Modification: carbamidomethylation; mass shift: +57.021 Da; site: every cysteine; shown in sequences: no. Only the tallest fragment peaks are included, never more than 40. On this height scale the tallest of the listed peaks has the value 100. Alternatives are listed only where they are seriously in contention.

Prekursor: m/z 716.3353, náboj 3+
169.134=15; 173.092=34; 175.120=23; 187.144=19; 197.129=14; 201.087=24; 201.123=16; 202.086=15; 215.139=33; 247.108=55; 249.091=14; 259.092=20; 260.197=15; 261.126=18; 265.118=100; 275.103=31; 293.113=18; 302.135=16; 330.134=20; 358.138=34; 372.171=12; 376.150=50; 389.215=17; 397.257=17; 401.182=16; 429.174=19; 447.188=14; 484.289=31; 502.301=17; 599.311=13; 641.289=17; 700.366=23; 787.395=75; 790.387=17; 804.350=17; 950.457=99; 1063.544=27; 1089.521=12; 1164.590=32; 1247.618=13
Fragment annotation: 173.09 (internal TA), 187.14 (internal TL-CO), 197.13 (internal TL-H2O), 201.09 (internal AE), 215.14 (internal TL), 249.09 (internal M[Oxidation]T), 259.09 (internal EE), 260.20 (y2), 261.13 (internal LM[Oxidation]), 265.12 (a2), 275.10 (b2-H2O), 293.11 (b2), 302.14 (internal TAE), 376.15 (b3-H2O), 397.26 (y3), 447.19 (b4-H2O), 484.29 (y4), 599.31 (y5), 700.37 (y6), 787.40 (y7), 950.46 (y8), 1063.54 (y9), 1164.59 (y10)
Sequences that fit: {"EYTAEELM[Oxidation]TLYSTDSHLK": "99%"}
Modified residues: oxidation on M8 | Molecular formula: C93H143N21O35S | Calculated mass: 2145.9776 Da | Matched intensity: 69% | Backbone bonds with an ion: 10 of 17 | Residues the ladder does not order: E1-Y2, T3-M8, L17-K18

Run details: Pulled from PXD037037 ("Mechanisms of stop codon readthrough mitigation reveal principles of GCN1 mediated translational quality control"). Organisms in this study: Caenorhabditis elegans and Homo sapiens. Protease used: trypsin. MS2 spectra: HCD, acquired on Q Exactive HF.